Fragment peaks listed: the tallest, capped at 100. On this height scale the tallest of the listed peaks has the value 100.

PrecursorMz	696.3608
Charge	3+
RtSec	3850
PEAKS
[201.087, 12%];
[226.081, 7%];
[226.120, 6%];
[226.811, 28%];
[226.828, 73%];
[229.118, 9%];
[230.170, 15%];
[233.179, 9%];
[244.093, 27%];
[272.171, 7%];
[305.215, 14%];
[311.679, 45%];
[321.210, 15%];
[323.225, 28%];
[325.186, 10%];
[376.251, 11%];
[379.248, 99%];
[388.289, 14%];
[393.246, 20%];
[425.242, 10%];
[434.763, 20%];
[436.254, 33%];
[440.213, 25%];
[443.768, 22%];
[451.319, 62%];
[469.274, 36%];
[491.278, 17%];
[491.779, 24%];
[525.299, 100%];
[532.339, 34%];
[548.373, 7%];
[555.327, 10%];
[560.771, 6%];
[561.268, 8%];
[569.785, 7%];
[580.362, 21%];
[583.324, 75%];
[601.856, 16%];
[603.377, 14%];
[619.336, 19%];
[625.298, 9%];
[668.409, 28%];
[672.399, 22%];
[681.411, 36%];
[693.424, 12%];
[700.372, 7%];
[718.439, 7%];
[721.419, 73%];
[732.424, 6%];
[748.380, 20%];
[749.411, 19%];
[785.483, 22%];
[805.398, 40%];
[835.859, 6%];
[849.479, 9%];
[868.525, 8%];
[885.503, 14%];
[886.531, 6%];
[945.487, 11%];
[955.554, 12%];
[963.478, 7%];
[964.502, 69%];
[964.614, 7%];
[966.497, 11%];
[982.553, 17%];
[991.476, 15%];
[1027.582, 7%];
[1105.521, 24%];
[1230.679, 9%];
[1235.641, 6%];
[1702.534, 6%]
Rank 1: (tmtpro)-ADQEGWNPGFTEK(tmtpro) (99%)
PTMs: a TMTpro tag on the N-terminus and a TMTpro tag on K13
Monoisotopic mass: 2086.0617 Da
Intensity explained: 22%
Measured neutral mass: 2086.061 Da
Peak identities: [(305.215, "whole tag"), (376.251, "b(1)"), (451.319, "y(1)"), (491.278, "b(2)"), (491.779, "y(6)^2"), (580.362, "y(2)"), (619.336, "b(3)"), (681.411, "y(3)"), (748.380, "b(4)"), (805.398, "b(5)"), (885.503, "y(5)"), (963.478, "a(6)"), (982.553, "y(6)"), (991.476, "b(6)"), (1105.521, "b(7)")]

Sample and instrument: The protease here was trypsin. Source instrument: Orbitrap Fusion Lumos.